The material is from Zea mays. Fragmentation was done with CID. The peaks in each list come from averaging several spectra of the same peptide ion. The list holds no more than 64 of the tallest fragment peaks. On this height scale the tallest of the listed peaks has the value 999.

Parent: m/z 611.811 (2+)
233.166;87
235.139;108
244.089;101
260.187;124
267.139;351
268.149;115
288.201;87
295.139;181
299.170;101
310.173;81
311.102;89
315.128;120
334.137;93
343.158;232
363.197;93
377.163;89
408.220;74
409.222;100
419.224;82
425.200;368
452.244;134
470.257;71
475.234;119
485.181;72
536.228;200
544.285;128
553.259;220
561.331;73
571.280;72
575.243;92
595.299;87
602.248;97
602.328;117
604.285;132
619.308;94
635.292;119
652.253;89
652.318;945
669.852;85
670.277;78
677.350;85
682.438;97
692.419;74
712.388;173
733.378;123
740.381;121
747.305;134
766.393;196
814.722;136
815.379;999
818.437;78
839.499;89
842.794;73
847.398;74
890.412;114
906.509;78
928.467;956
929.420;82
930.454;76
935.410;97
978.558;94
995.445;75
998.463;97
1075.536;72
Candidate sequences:
1) FFLYVQDYK	firm
PTMs: none | Formula: C62H83N11O15 | Intensity explained: 50% | Bonds covered: 7 of 8
Peak annotations:
233.166;87 (?)
235.139;108 (?)
244.089;101 (QD internal)
260.187;124 (?)
267.139;351 (a2)
268.149;115 (?)
288.201;87 (?)
295.139;181 (b2)
299.170;101 (?)
310.173;81 (y2)
311.102;89 (?)
315.128;120 (?)
334.137;93 (?)
343.158;232 (VQD internal)
363.197;93 (?)
377.163;89 (?)
408.220;74 (b3)
409.222;100 (?)
419.224;82 (?)
425.200;368 (y3)
452.244;134 (?)
470.257;71 (?)
475.234;119 (?)
485.181;72 (?)
536.228;200 (y4-NH3)
544.285;128 (?)
553.259;220 (y4)
561.331;73 (?)
571.280;72 (b4)
575.243;92 (?)
595.299;87 (?)
602.248;97 (?)
602.328;117 (?)
604.285;132 (?)
619.308;94 (?)
635.292;119 (y5-NH3)
652.253;89 (?)
652.318;945 (y5)
669.852;85 (?)
670.277;78 (?)
677.350;85 (?)
682.438;97 (?)
692.419;74 (?)
712.388;173 (?)
733.378;123 (?)
740.381;121 (?)
747.305;134 (?)
766.393;196 (?)
814.722;136 (?)
815.379;999 (y6)
818.437;78 (?)
839.499;89 (?)
842.794;73 (?)
847.398;74 (?)
890.412;114 (?)
906.509;78 (?)
928.467;956 (y7)
929.420;82 (?)
930.454;76 (?)
935.410;97 (?)
978.558;94 (?)
995.445;75 (?)
998.463;97 (?)
1075.536;72 (y8)